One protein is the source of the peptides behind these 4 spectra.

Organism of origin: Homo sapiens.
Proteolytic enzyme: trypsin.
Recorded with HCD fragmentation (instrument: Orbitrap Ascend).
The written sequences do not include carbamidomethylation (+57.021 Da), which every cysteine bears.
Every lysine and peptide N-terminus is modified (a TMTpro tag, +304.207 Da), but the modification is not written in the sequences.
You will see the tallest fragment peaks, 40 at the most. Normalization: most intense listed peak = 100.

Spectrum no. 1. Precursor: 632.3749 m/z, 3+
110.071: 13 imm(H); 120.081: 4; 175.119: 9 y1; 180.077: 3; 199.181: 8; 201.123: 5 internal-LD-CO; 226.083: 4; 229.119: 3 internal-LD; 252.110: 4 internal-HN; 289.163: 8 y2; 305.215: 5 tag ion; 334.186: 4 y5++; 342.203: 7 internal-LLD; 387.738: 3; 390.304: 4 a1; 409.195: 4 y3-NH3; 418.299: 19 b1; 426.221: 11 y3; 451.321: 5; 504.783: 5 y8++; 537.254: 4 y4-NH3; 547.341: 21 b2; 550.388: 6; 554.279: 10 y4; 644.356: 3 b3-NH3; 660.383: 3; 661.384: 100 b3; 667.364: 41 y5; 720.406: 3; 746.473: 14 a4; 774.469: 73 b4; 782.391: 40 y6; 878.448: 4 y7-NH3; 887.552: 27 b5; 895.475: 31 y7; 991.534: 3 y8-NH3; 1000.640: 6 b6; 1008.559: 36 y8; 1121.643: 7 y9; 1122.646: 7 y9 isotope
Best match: LENLLLLDLQHNR (prob. 0.99)

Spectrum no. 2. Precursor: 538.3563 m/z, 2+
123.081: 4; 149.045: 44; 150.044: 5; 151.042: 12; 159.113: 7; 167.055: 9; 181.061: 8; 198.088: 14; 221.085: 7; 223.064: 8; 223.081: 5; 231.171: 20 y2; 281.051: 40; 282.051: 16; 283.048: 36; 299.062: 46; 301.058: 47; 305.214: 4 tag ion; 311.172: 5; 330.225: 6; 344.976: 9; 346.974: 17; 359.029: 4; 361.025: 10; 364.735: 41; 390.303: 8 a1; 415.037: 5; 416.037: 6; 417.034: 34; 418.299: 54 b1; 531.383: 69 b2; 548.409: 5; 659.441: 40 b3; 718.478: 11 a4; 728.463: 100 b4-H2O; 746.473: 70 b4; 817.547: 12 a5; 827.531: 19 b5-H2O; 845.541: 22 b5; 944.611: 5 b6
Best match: LLQSVVI (prob. 0.99)

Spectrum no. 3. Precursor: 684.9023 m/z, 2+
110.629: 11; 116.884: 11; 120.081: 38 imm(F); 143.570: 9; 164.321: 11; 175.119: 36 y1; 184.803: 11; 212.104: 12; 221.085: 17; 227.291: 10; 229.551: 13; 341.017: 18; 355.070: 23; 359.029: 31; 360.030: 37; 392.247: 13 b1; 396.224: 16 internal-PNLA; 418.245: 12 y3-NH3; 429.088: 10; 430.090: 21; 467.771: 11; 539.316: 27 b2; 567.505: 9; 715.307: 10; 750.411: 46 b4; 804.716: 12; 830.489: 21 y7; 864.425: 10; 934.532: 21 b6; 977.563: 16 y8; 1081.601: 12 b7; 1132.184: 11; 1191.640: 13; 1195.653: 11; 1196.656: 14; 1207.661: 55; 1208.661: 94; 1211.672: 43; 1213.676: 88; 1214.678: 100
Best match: SFPNLAFIR (prob. 0.99)

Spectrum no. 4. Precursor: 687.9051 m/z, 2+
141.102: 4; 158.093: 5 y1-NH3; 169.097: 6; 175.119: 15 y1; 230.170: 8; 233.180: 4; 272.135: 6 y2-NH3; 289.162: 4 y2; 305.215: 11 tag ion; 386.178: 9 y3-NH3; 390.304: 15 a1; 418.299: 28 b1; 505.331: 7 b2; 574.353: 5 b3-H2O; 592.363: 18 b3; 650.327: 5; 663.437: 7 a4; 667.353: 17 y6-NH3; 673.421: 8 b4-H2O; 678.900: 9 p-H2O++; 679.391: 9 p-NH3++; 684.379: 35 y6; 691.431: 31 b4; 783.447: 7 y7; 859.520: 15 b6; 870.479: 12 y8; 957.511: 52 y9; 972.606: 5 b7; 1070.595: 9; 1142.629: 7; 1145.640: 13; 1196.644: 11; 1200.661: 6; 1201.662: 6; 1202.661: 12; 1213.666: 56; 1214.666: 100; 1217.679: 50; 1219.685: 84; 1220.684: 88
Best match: ISSVPAINNR (prob. 0.99)

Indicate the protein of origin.
Prolargin (PRELP, P51888).

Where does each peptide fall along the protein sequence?
LENLLLLDLQHNR (194-206), SFPNLAFIR (264-272), ISSVPAINNR (303-312), LLQSVVI (376-382).

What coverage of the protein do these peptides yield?
10% of the sequence (39 out of 382 residues).